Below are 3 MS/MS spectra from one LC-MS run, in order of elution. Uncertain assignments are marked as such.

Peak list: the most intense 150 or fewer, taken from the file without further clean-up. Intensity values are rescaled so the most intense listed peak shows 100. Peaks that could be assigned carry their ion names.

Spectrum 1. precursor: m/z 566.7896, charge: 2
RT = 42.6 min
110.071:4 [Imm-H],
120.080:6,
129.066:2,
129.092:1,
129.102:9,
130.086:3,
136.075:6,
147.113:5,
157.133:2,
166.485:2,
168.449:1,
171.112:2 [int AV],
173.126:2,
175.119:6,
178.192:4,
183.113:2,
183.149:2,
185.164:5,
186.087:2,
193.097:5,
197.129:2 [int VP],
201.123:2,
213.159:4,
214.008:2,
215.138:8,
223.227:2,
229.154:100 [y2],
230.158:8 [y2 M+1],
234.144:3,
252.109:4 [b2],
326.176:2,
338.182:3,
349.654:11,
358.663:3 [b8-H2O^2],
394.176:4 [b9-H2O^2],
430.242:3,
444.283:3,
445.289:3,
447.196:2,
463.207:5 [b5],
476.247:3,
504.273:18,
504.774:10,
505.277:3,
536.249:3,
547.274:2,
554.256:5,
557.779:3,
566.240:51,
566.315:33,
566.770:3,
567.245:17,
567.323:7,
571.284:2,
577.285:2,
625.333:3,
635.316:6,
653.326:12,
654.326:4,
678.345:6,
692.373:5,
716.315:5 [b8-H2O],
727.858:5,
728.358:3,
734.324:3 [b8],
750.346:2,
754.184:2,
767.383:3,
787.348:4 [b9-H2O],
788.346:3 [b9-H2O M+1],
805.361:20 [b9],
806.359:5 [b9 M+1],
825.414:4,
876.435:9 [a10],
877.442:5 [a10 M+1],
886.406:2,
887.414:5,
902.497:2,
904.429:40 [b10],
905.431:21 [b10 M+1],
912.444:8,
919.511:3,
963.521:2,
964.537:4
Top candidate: HNPGGPSSAVPL - medium

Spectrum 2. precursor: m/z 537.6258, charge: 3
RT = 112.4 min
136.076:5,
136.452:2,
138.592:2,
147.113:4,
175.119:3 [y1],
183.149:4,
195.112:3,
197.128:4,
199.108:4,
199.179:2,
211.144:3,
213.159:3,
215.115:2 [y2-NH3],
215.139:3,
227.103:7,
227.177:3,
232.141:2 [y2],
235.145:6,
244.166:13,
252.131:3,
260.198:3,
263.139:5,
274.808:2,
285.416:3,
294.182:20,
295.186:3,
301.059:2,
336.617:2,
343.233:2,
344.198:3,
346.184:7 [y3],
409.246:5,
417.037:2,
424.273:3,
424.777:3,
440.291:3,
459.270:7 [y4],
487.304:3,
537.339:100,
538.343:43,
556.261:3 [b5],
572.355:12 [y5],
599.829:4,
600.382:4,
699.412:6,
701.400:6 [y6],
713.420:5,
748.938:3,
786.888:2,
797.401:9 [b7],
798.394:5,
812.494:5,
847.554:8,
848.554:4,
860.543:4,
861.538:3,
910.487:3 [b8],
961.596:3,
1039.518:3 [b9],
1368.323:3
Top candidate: N[Deamidated]GVHFLQLELINGR - high
Modified residues: deamidation on N1 | Explained intensity: 15% | From protein: Guanine nucleotide-exchange factor SEC12 (PREB, Q9HCU5)

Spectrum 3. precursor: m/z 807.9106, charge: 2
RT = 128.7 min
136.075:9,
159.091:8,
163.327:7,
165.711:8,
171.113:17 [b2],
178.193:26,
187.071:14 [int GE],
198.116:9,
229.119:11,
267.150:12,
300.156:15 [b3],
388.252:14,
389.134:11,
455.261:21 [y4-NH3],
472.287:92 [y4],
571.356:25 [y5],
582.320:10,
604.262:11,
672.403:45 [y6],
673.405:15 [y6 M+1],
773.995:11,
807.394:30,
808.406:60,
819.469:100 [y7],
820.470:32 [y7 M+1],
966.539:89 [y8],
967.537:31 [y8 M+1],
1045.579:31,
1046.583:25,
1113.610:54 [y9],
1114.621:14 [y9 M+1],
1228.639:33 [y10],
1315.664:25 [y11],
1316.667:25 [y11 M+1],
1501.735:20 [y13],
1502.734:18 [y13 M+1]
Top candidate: IGESDFFFTVPVSR[Methyl] - fairly high
Modified residues: methylation on R14 | Explained intensity: 70% | From protein: Retinol-binding protein 3 (RBP3, P10745)

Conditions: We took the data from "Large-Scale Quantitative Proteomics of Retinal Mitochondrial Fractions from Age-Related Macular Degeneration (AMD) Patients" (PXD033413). The sample comes from Homo sapiens. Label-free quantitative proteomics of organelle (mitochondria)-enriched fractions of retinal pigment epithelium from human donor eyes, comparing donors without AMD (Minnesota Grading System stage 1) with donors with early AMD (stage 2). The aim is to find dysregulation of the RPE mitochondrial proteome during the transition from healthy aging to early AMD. Recorded for this sample: material: retinal pigment epithelium, organelle-enriched fraction; clinical group: early AMD (Minnesota Grading System stage 2). Digestion protease: trypsin. Data were collected on Orbitrap Fusion Lumos.